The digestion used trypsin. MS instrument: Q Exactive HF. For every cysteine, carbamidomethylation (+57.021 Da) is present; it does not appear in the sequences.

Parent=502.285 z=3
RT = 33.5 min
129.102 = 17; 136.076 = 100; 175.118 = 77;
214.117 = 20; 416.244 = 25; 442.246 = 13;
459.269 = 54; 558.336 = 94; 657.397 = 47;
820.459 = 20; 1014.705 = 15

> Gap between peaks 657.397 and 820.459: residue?
The interval measures 163.062 and matches tyrosine (Y), residue mass 163.063.

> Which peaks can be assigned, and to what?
{"175.118": "y1+ +R", "459.269": "y4+ +NVA", "558.336": "y5+ +V", "657.397": "y6+ +V", "820.459": "y7+ +Y", "416.244": "b3+ +RMK", "442.246": "y4-NH3+", "214.117": "int VN", "136.076": "Y immonium"}

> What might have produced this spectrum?
#1 RMKPTAYVVNVAR [very strong, 99%]